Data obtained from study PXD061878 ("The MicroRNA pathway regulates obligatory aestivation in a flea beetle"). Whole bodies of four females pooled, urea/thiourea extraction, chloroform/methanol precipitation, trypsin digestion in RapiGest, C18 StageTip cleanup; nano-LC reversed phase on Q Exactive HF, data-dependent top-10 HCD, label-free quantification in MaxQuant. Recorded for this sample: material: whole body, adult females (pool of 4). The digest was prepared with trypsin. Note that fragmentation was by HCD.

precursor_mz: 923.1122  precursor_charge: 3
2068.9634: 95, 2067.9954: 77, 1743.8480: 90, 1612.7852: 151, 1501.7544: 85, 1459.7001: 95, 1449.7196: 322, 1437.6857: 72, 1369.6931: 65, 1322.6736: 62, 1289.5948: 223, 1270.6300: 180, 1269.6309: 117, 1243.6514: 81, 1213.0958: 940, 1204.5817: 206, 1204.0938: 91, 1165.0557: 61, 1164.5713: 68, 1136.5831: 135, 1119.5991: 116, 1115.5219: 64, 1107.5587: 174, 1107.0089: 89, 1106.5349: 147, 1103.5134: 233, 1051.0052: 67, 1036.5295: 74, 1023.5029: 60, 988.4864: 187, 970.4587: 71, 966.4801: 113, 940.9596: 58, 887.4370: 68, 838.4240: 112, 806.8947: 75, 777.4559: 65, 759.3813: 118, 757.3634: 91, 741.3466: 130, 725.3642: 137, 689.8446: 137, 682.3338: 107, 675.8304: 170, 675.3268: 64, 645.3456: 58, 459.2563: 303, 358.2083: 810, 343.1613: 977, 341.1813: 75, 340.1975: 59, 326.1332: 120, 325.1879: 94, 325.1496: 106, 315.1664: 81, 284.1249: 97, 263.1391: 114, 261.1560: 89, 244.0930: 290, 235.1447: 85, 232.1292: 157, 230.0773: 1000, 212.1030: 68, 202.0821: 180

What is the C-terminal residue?
Lysine [K].

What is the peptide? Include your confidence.
1. NDLPVQGYHGVQGLWDTQNWTPNK [99%]

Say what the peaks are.
230.0773 is b2 | 343.1613 is b3 | 1213.0958 is y21²⁺ | 358.2083 is y3 | 459.2563 is y4 | 1103.5134 is y9 | 1289.5948 is y10 | 1204.5817 is y21-NH3²⁺ | 988.4864 is y8 | 202.0821 is a2 | 326.1332 is b3-NH3 | 759.3813 is y6 | 1269.6309 is y22²⁺ | 682.3338 is internal-PVQGYH | 325.1496 is b3-H2O | 1459.7001 is y12 | 325.1879 is internal-PVQ | 1204.0938 is y21-H2O²⁺ | 1743.8480 is y15 | 261.1560 is y2 | 315.1664 is a3 | 341.1813 is y3-NH3 | 1164.5713 is y20²⁺ | 212.1030 is internal-PN | 887.4370 is b8 | 1051.0052 is y18²⁺ | 340.1975 is y3-H2O | 940.9596 is b17²⁺

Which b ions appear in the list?
b2, b3, b8 and b17.

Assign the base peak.
m/z: 230.0773 | Ion: b2 | Description: the first 2 residues (ND), charge 1+